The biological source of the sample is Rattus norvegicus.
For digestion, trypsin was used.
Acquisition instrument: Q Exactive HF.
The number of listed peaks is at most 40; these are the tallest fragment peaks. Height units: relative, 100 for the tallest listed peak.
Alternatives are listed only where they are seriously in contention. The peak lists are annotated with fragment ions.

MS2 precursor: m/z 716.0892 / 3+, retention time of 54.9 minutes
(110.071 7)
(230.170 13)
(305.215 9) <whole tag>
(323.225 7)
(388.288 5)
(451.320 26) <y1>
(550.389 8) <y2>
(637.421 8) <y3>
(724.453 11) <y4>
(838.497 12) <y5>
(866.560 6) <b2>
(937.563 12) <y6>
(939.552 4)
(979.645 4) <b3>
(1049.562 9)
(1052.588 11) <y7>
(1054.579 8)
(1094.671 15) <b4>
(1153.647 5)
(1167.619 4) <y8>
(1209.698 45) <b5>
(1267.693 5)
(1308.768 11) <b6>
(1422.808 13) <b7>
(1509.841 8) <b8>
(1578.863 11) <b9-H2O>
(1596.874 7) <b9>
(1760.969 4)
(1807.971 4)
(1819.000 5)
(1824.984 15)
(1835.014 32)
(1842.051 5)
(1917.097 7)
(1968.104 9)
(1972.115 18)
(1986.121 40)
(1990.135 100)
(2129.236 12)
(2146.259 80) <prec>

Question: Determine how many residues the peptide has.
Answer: Residues: 11.

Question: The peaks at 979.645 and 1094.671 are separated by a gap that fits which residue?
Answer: Between the peaks lies a gap of 115.026, matching aspartate (D), for which the residue mass is 115.027.

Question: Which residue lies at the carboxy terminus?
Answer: Lysine, K.

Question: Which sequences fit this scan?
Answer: [+304.2071]-K[+304.2071]ELDDVNSSVK[+304.2071]
Estimated confidence: 99%

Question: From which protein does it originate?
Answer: Golgin subfamily A member 4 (Golga4, Q5U4E6), residues 1640 to 1650.

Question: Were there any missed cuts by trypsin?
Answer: Yes: after K1 (1 in all).